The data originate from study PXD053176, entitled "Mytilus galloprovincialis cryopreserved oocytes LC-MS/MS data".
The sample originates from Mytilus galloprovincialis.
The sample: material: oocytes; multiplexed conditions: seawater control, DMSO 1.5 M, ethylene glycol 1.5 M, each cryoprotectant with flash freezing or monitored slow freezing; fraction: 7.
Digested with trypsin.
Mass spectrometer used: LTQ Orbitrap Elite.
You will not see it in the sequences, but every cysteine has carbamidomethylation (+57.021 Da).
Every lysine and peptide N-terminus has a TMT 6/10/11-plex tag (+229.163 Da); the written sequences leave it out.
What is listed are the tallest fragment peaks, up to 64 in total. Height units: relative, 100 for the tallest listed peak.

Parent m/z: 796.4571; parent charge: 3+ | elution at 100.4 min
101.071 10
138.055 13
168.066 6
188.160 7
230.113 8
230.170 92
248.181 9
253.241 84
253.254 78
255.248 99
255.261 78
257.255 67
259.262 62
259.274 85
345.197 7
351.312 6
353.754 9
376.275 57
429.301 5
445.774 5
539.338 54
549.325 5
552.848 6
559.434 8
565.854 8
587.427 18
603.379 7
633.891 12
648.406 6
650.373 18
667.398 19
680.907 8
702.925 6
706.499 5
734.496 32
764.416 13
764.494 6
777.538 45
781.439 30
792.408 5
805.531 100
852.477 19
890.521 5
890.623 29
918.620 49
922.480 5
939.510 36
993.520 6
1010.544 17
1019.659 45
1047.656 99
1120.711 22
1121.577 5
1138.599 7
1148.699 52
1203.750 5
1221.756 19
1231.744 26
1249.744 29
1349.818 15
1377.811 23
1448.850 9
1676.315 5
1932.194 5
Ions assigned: Imm-Q at 101.071, int. TQ at 230.113, intact tag at 230.170, y1 at 376.275, y2 at 539.338, a1 at 559.434, b6-H2O^2 at 565.854, b1 at 587.427, y3-NH3 at 650.373, y3 at 667.398, a2 at 706.499, b2 at 734.496, y4-NH3 at 764.416, a3 at 777.538, y4 at 781.439, b3 at 805.531, y5 at 852.477, a4 at 890.623, b4 at 918.620, y6-NH3 at 922.480, y6 at 939.510, y7-NH3 at 993.520, y7 at 1010.544, a5 at 1019.659, b5 at 1047.656, a6 at 1120.711, y8-NH3 at 1121.577, y8 at 1138.599, b6 at 1148.699, a7 at 1221.756, b7-H2O at 1231.744, b7 at 1249.744, a8 at 1349.818, b8 at 1377.811, b9 at 1448.850
Potential peptides:
1) KFAIETTQASANQYK	near certain, 99%
PTMs: only the fixed ones
Elemental formula: C99[13C]12H178N23[15N]3O31
Calculated monoisotopic mass: 2386.3465 Da
Mass error: +1.2 ppm
Protein match: GH3 domain-containing protein (MGAL_10B005434, A0A8B6HM57)
Residues: 608-622